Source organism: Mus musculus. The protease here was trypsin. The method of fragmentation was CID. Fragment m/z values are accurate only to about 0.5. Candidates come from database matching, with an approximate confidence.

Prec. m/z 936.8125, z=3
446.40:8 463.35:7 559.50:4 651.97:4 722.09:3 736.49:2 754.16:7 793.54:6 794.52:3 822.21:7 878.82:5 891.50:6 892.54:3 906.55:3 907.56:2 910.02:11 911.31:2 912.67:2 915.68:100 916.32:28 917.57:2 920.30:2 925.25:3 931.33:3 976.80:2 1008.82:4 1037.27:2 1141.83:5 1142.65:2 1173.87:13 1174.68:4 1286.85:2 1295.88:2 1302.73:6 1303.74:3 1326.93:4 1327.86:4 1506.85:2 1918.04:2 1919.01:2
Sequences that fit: {"(tmt)-YLNRDPEGQPGGELM(ox)LGGTDSK(tmt)": "fairly high, 90%", "(tmt)-YLNRDPEGQP(ox)GGELMLGGTDSK(tmt)": "very low, 10%"}
The doubt is over which residue is modified.
Chemical formula: C114[13C]8H196N30[15N]2O41S; Calculated monoisotopic mass: 2807.4166 Da; Precursor error: -0.3 ppm; Share of listed intensity explained: 36%; Cleavages seen: 10 of 21; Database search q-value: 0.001; Neutral mass: 2807.416 Da; Peptide ends: one end was not made by the enzyme; Order taken from the database: Y1-D5, P6-E7, P10-E13, G18-D20, S21-K22
Fragment annotation (top candidate):
446.40 8 b5^2 or y2-NH3
463.35 7 y2
559.50 4 b7^2
651.97 4 b9^2
722.09 3 ?
736.49 2 y5
754.16 7 y13^2
793.54 6 y6
794.52 3 y6 M+1
822.21 7 b13^2
878.82 5 b14^2
891.50 6 b5
892.54 3 b5 M+1
906.55 3 y7
907.56 2 y7 M+1
910.02 11 ?
911.31 2 ?
912.67 2 ?
915.68 100 ?
916.32 28 ?
917.57 2 ?
920.30 2 ?
925.25 3 ?
931.33 3 ?
976.80 2 ?
1008.82 4 ?
1037.27 2 b17^2
1141.83 5 ?
1142.65 2 ?
1173.87 13 b20^2
1174.68 4 b8
1286.85 2 ?
1295.88 2 ?
1302.73 6 b9
1303.74 3 b9 M+1
1326.93 4 ?
1327.86 4 ?
1506.85 2 y13
1918.04 2 y17
1919.01 2 y17 M+1